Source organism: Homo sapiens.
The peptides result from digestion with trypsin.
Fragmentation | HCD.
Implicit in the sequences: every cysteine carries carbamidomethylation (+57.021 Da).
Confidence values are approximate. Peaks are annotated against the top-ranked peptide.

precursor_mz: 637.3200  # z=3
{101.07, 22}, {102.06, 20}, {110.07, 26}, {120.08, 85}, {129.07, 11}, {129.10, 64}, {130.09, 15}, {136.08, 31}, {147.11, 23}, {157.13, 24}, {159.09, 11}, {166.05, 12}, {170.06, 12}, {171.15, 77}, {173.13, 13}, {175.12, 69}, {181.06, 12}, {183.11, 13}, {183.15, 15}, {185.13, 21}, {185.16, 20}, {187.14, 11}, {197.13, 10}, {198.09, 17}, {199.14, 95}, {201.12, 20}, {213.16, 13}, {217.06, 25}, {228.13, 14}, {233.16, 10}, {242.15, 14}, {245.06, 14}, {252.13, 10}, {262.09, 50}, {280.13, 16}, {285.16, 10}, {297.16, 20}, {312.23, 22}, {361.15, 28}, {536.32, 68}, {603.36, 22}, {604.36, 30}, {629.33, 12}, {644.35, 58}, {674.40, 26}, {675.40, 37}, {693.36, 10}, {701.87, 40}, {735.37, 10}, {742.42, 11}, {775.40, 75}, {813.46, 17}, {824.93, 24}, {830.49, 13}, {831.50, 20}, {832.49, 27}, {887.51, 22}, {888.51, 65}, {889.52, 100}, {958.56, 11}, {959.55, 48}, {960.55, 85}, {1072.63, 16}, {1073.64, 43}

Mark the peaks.
120.08: immonium F
775.40: y13(2+)
175.12: y1
536.32: y9(2+)
644.35: y11(2+)
262.09: b2
701.87: y12(2+)
361.15: b3
824.93: y14(2+)
101.07: immonium Q
102.06: immonium E
297.16: b3-CH4SO
198.09: b2-CH4SO
813.46: y7-NH3
245.06: b2-NH3
830.49: y7
629.33: y5-NH3
742.42: y6-NH3
693.36: y12-NH3(2+)

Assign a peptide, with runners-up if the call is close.
- M(+15.99)NVFDTDLQALSRVER, very strong, 99%

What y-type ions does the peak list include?
y1, y7, y9, y11, y12, y13 and y14.

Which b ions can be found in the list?
b2 and b3.